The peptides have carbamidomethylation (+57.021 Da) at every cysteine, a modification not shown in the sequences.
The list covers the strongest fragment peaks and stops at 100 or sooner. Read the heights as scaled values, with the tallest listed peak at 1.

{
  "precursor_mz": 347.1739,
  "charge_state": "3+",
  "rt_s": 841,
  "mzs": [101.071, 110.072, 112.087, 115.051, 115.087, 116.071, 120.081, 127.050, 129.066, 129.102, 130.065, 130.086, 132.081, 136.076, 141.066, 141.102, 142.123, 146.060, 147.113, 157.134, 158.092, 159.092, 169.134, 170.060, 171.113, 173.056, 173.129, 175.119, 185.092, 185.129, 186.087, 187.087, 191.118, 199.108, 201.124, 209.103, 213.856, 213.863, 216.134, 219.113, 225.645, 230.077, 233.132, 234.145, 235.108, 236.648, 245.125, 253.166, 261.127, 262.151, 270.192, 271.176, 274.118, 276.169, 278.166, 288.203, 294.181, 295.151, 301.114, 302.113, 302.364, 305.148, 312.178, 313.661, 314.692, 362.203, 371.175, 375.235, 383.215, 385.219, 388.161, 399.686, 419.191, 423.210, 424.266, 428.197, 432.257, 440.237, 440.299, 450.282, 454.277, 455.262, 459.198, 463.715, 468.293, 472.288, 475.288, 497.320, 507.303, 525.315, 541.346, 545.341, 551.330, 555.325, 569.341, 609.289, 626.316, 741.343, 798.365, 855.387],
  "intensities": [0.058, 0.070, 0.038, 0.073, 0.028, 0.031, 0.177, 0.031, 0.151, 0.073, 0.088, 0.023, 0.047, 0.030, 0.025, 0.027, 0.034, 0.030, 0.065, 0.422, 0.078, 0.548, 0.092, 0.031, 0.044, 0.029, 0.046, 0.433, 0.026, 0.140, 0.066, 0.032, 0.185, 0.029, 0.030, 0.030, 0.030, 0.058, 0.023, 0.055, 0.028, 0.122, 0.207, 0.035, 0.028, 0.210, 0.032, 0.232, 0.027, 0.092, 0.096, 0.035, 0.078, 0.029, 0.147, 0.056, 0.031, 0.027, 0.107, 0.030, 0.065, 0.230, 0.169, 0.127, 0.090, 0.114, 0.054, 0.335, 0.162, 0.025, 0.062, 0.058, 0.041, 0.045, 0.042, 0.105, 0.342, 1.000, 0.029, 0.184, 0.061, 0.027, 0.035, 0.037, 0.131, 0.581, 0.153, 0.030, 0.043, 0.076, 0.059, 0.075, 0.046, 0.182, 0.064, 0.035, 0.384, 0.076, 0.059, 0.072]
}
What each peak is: y1 (175.12), y2 (312.18), y3 (383.22), y4 (440.24), y5 (626.32), y5²⁺ (313.66), y6 (741.34), y6²⁺ (371.18), y7 (798.37), y7²⁺ (399.69), y8 (855.39), y8²⁺ (428.20), y9²⁺ (463.72), b2 (185.13), y1-NH3 (158.09), y2-NH3 (295.15), y4-NH3 (423.21), y5-NH3 (609.29), y5-NH3²⁺ (305.15), y8-H2O²⁺ (419.19), a2 (157.13), int. AG-CO (101.07), int. GG (115.05), int. AG (129.07), int. GD (173.06), int. AGG (186.09), int. AH (209.10), int. GGD (230.08), int. DW-CO (274.12), int. AGGD (301.11), int. DW (302.11), immonium H (110.07), immonium R-NH3 (112.09), immonium W (159.09)
Top hit: LAGGDWGAHR
How sure: confident
Could also be: none found
Formula: C45H66N16O13; Precursor mass error: +0.3 ppm; Intensity explained: 48%; Stretches of unproven order: none

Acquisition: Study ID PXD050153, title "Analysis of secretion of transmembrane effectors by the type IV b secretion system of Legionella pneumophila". The biological source of the sample is Legionella pneumophila. Protein digestion was performed with trypsin. Fragmentation by HCD; spectra measured on Q Exactive.